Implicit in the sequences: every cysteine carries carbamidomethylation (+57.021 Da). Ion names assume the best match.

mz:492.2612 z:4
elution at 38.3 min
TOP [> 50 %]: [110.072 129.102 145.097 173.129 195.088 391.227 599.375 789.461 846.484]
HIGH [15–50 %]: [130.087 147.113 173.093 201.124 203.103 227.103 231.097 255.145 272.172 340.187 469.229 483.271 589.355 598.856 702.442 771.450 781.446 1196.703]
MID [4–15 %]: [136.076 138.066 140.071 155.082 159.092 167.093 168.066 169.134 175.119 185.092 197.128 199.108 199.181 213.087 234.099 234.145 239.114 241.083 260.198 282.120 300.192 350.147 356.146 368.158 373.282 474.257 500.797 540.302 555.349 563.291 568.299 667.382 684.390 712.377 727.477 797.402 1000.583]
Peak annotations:
147.113 → y1 +K
260.198 → y2 +I
373.282 → y3 +I
599.375 → y5 +PE
300.192 → y5^2
727.477 → y6 +K
1000.583 → y8 +SW
500.797 → y8^2
1196.703 → y10 +PV
598.856 → y10^2
667.382 → y11^2 +H
173.093 → b2 +TA
129.102 → y1-18
130.087 → y1-17
155.082 → b2-18
145.097 → a2
340.187 → int. PEI
350.147 → int. ETH-18
368.158 → int. ETH
110.072 → imm H
159.092 → imm W
Proposed peptide: TATEETHPVSWKPEIIK
Estimated confidence: 99%
Mods: none
Formula: C89H140N22O28
Theoretical neutral mass: 1965.0207 Da
Error: -2.6 ppm
Share of listed intensity explained: 37%
Protein match: Pleiotropic regulator 1 (PLRG1, O43660)
Position in protein: 494-510
Measured neutral mass: 1965.016 Da

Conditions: This one is from Homo sapiens. Tandem mass spectra were obtained by HCD.